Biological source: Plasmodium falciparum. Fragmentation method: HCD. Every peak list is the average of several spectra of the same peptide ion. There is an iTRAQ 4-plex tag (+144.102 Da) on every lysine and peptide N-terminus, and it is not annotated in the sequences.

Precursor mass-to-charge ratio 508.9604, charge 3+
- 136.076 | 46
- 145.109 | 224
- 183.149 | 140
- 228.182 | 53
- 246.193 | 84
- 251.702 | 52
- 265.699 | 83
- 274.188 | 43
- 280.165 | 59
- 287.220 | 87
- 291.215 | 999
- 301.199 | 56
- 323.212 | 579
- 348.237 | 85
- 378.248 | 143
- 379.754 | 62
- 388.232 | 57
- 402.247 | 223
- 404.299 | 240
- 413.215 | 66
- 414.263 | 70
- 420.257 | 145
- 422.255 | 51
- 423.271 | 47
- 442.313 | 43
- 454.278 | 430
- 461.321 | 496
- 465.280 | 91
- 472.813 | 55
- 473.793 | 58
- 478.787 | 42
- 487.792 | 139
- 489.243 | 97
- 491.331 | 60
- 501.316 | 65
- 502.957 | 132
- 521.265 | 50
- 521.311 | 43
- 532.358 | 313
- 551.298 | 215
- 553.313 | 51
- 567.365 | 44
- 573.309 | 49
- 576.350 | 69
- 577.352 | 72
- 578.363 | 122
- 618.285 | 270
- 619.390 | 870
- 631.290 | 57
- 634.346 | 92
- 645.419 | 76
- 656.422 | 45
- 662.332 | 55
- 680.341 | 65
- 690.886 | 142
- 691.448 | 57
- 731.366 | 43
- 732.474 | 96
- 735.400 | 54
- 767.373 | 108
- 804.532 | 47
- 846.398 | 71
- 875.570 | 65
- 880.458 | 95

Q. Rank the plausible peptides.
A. IKDLSEMEK
Estimated confidence: near certain
Could also be: -

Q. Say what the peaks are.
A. {"intact tag": 145.109, "b2^2": 265.699, "y1-NH3": 274.188, "y1": 291.215, "b3^2": 323.212, "b4^2": 379.754, "y2-H2O": 402.247, "b5-H2O^2": 414.263, "y2": 420.257, "b5^2": 423.271, "b6-H2O^2": 478.787, "b6^2": 487.792, "y7-H2O^2": 489.243, "internal KDL": 501.316, "precursor-H2O^3": 502.957, "y3": 551.298, "b7^2": 553.313, "y8^2": 634.346, "b3": 645.419, "y4-H2O": 662.332, "y4": 680.341, "y5": 767.373, "y6": 880.458}